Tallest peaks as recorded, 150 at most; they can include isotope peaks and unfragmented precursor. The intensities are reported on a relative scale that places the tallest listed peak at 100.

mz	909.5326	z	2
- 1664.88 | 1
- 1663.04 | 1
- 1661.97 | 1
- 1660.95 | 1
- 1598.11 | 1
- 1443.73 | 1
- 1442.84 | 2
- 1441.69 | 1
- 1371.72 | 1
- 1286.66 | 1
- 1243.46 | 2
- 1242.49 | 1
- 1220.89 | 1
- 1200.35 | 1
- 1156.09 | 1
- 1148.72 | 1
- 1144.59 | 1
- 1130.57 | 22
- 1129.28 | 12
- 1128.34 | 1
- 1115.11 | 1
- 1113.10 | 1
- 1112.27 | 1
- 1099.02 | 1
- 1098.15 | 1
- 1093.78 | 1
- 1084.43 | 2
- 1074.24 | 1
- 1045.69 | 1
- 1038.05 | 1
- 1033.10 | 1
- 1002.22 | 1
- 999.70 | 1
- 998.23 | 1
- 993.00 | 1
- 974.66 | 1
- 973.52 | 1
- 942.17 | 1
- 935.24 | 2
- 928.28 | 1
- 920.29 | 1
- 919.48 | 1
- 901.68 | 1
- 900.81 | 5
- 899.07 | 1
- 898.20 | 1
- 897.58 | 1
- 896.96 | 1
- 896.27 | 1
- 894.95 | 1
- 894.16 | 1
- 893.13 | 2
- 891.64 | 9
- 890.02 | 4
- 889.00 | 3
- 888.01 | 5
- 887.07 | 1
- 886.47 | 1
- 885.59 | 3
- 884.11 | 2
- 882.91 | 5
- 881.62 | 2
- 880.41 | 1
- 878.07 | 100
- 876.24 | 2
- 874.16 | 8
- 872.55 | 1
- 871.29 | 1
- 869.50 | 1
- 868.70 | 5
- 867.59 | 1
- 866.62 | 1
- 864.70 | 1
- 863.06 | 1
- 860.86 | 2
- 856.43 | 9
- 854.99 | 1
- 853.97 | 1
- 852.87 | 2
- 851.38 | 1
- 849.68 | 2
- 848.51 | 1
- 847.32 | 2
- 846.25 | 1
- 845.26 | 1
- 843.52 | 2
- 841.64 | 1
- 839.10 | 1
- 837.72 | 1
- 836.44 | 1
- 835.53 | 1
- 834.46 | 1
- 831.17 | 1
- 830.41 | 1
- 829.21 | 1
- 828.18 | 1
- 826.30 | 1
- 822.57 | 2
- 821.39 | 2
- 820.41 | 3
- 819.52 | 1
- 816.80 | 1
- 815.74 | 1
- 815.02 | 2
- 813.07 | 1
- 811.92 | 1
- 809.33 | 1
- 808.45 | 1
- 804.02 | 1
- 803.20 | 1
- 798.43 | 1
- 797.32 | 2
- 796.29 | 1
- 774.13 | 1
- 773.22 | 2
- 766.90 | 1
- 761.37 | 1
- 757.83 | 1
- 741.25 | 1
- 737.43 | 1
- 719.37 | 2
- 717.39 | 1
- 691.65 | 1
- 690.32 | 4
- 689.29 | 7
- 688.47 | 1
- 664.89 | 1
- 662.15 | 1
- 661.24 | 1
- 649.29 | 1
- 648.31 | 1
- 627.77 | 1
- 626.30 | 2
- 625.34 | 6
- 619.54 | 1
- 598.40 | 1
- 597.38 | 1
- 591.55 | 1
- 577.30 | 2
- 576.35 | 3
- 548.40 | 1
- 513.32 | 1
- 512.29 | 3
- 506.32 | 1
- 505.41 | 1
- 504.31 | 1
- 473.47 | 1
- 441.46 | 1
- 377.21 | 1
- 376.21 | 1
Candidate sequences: {"(tmt)-M(ox)AGAIPLVTAGSQK(tmt)": "fairly high, 90%"}
Modifications: a TMT 6/10/11-plex tag on the N-terminus, oxidation on M1 and a TMT 6/10/11-plex tag on K14
Monoisotopic mass: 1817.0487 Da
Explained intensity: 8%
Bonds covered: 5 of 13
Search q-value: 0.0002
Protein's organism: Homo sapiens
Observed mass: 1817.051 Da
Stretches of unproven order: M1-A4, P6-V8, A10-Q13
Annotation: [(576.35, "b4"), (689.29, "b5"), (719.37, "y5"), (820.41, "y6"), (1129.28, "y9"), (1442.84, "b13"), (1443.73, "b13 iso1")]

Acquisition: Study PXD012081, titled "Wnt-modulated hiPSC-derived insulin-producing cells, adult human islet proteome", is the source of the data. The sample was obtained from Homo sapiens. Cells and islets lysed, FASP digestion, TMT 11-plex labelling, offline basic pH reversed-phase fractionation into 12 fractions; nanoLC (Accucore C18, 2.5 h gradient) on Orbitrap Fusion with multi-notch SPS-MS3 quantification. The protease used was trypsin. The instrument was Orbitrap Fusion, and the fragmentation method was CID. Low-resolution MS/MS; allow 0.5 m/z on fragment masses.